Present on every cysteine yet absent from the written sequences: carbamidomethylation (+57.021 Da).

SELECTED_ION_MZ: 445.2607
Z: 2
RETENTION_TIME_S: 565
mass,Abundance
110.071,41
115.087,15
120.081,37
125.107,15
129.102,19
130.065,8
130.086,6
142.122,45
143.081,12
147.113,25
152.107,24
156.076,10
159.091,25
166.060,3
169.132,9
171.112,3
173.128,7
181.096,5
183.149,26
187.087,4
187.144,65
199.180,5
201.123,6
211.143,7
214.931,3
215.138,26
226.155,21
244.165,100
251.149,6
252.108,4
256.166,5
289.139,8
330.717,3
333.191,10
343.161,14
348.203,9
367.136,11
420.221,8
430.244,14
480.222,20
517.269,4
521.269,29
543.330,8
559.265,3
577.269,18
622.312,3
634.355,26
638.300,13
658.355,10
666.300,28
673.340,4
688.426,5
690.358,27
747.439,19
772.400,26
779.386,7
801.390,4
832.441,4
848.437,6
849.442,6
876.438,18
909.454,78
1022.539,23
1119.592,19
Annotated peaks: 147.113 (y1 +K); 333.191 (y2 +W); 420.221 (y3 +S); 521.269 (y4 +T); 634.355 (y5 +L); 747.439 (y6 +L); 143.081 (b2 +AA); 256.166 (b3 +L); 129.102 (y1-H2O); 130.086 (y1-NH3); 115.087 (a2); 159.091 (W immonium)
Assignment: AALLTSWK
Conf.: almost certain, 99%
Runners-up: nothing close
Precursor mass error: -0.1 ppm; Matched intensity: 19%; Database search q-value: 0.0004; Neutral mass: 888.507 Da; Order not fixed by the main ion series: none

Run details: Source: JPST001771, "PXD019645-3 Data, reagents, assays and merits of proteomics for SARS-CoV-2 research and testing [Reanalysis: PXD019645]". The sample: material: cells. Enzymatic digestion was performed using trypsin. Note that the instrument was Orbitrap Fusion Lumos.